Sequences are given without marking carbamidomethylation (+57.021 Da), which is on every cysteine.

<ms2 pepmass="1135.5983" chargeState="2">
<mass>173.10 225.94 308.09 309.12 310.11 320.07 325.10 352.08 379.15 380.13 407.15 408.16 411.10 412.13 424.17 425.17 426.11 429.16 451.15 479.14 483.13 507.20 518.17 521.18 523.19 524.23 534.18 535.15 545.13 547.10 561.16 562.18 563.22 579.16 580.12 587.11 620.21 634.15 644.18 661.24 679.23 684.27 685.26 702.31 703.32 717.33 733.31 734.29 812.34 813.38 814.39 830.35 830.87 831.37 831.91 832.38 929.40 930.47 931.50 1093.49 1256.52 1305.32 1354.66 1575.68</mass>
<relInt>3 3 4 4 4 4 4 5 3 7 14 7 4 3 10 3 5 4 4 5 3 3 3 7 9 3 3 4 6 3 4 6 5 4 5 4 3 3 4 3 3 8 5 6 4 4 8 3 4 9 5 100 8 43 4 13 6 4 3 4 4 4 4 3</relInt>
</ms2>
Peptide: TVGNGPAVGYVYYVPPIVNYK - probable
Calculated monoisotopic mass: 2269.1783 Da | Matched intensity: 46% | Bond coverage: 8 of 20 | Source protein: NAD(P)H-quinone oxidoreductase subunit N (ndhN, Q110A6) | Position in protein: 75-95 | Organism: Trichodesmium erythraeum | Precursor neutral mass: 2269.182 Da | Residues whose order the peaks leave open: T1-G5, P6-Y10, V11-Y13, P16-I17, Y20-K21
Matched peaks: [(173.10, "a2"), (310.11, "y2"), (407.15, "y3-17"), (411.10, "b5-18"), (424.17, "y3"), (425.17, "y3 M+1"), (429.16, "b5"), (523.19, "y4"), (524.23, "y4 M+1"), (579.16, "b7-18"), (580.12, "b7-17"), (679.23, "b8-17"), (733.31, "y6"), (734.29, "y6 M+1"), (812.34, "y7-18"), (813.38, "y7-17"), (814.39, "y7-17 M+1"), (830.35, "y7"), (929.40, "y8"), (1354.66, "y11")]

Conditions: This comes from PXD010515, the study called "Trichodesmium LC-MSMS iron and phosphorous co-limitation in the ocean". The analysed material came from Trichodesmium erythraeum IMS101. Enzyme used for proteolysis: trypsin. Instrument used: Orbitrap Fusion. Fragment tolerance: 0.5 m/z.